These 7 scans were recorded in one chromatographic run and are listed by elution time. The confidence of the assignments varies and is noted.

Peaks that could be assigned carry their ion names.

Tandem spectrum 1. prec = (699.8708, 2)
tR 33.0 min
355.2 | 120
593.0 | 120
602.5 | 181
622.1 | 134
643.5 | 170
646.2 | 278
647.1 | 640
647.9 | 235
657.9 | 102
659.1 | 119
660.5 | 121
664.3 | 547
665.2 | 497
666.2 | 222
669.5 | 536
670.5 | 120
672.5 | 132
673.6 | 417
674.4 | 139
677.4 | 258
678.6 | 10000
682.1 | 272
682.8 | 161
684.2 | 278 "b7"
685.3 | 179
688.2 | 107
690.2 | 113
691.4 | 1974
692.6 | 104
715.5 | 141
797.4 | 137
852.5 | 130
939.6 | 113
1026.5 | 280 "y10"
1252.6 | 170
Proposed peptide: [Carbamyl]-NAGSDPVVIVSAAR
Estimated probability: 30%

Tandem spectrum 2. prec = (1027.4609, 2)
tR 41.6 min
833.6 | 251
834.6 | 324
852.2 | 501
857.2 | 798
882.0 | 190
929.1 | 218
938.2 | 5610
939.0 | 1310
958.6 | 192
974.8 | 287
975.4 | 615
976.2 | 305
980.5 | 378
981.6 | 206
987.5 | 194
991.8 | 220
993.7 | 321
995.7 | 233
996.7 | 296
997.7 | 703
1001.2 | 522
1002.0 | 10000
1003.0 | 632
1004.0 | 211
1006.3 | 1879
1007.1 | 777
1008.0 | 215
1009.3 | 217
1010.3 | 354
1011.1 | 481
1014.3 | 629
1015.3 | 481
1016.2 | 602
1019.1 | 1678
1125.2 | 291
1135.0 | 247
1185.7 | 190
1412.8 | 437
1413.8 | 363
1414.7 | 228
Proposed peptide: [Carbamyl]-NVDKNDEAEYVC[Carbamidomethyl]IAENK
Estimated probability: 25%
Also possible: NVDKNDEAEYVC[Carbamidomethyl]IAENK[Carbamyl] (5%)
These differ only in where the modification sits.

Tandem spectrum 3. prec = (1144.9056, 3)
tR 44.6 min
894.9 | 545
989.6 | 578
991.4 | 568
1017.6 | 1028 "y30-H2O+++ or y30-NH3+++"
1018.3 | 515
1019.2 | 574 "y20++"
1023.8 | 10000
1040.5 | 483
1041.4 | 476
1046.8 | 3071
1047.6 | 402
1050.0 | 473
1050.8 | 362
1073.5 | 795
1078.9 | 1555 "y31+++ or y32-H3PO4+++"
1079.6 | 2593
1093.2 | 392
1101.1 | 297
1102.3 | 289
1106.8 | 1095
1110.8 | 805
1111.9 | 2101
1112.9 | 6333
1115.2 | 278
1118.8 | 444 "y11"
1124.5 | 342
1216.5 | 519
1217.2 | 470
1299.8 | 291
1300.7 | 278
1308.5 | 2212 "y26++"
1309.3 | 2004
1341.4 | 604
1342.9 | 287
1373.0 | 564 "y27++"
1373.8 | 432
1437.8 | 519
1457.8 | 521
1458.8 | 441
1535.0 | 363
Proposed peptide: TPS[Phospho]PPEEPSPLPSPTASPNHTLAPASPAPVRPR
Estimated probability: 50%
Also possible: T[Phospho]PSPPEEPSPLPSPTASPNHTLAPASPAPVRPR (15%); TPSPPEEPS[Phospho]PLPSPTASPNHTLAPASPAPVRPR (5%)
These differ only in where the modification sits.

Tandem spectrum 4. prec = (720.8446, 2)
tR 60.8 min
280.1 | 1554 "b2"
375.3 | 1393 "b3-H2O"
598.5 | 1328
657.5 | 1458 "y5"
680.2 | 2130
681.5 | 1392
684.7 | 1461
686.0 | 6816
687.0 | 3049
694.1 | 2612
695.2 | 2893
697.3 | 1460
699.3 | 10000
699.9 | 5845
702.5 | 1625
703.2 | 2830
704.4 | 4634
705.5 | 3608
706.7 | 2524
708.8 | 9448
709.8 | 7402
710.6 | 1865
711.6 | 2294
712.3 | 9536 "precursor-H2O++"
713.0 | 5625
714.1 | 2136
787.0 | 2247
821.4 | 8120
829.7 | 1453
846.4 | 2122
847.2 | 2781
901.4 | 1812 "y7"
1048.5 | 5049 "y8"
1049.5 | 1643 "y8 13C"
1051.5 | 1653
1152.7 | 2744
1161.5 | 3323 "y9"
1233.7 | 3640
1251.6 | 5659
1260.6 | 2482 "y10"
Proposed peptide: [Carbamyl]-HVLFEDTFFDK
Estimated probability: 85%
Stretches of unproven order: E5-D6, T7-K11

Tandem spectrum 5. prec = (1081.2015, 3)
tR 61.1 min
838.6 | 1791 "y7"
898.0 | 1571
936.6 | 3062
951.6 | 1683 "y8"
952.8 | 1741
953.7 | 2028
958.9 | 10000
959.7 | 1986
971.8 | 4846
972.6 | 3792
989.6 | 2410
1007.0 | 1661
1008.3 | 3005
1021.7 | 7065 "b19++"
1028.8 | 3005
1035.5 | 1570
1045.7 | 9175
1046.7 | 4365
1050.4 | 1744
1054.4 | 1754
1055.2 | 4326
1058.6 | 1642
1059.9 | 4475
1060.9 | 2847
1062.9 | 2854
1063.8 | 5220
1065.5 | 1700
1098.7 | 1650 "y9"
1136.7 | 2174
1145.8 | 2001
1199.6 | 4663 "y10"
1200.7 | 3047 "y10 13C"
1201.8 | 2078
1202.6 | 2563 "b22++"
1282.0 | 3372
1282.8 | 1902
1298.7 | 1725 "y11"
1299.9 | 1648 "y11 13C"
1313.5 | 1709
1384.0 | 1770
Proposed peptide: SRQELEQ[Deamidated]HSVDTASTSDAVTFITYVQSLK
Estimated probability: 30%
Also possible: SRQ[Deamidated]ELEQHSVDTASTSDAVTFITYVQSLK (30%); SRQELEQHSVDTASTSDAVTFITYVQSLK with an M+1 precursor (5%)

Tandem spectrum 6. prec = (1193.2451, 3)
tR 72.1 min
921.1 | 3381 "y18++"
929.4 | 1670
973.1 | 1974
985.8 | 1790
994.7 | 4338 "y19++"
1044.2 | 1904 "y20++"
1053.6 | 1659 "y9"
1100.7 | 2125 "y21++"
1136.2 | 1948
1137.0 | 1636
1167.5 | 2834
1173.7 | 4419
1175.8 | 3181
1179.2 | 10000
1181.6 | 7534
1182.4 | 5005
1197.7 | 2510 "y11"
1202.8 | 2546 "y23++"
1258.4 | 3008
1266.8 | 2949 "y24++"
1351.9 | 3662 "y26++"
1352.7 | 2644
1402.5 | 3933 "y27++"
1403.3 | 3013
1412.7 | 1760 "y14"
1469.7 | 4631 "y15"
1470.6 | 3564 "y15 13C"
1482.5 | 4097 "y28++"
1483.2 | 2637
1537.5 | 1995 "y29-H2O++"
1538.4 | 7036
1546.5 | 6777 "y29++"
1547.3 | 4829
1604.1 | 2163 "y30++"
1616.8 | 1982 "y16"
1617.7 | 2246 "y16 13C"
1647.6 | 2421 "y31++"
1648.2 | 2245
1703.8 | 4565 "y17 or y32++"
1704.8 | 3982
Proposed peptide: [Carbamyl]-KLSDQC[Carbamidomethyl]TGLQGFLVFHSFGGGTGSGFTSLLMER
Estimated probability: 75%

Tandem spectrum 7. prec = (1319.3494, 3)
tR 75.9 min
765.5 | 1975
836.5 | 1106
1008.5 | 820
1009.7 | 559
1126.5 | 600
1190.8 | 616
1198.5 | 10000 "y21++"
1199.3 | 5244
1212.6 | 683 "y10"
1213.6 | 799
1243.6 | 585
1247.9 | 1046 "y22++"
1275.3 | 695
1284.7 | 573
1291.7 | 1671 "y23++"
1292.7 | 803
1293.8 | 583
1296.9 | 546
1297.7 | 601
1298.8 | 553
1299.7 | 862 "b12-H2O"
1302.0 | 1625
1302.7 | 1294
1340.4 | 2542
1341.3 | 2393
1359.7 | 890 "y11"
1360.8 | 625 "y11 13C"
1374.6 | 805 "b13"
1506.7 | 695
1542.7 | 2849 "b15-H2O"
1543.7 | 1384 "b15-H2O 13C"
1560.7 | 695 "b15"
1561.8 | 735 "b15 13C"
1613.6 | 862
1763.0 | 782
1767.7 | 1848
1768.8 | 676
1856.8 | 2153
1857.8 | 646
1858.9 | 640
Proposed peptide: FADVLGLEEETLGSVPSPAC[Carbamidomethyl]ALLLLFPLTAQHENFR with an M+1 precursor
Estimated probability: 55%

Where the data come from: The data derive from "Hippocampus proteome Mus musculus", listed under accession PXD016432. The sample was obtained from Mus musculus. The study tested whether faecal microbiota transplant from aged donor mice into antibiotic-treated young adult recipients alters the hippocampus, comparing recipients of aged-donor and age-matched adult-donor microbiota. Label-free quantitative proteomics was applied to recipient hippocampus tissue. Protein digestion was performed with trypsin. MS2 spectra: CID, acquired on Orbitrap Fusion ETD. Low-resolution MS/MS; allow 0.5 m/z on fragment masses.